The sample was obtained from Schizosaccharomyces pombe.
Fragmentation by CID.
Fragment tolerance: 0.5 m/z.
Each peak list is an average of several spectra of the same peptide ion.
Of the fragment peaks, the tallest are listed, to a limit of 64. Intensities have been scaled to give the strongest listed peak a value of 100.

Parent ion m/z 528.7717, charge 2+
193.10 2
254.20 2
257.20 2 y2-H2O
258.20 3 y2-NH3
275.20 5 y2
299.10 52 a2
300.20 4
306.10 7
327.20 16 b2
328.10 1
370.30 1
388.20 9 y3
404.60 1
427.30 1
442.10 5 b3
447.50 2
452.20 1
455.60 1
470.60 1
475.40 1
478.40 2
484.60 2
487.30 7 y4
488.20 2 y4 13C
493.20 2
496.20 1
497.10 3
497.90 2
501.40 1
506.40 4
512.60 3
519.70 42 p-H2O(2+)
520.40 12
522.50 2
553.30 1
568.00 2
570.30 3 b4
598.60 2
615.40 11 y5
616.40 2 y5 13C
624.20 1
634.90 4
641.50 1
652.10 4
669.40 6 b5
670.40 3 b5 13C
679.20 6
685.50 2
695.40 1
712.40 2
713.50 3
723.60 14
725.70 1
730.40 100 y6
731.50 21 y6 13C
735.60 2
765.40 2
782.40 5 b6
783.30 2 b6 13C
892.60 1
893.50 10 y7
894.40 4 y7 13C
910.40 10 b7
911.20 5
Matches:
#1 YYDQVLQK | 0.99
Modified residues: none | Calculated mass: 1055.5288 Da | Matched intensity: 74% | Bonds covered: 7 of 7 | From protein: F-actin-capping protein subunit alpha (acp1, Q10434) | Position in protein: 72-79 | Organism: Schizosaccharomyces pombe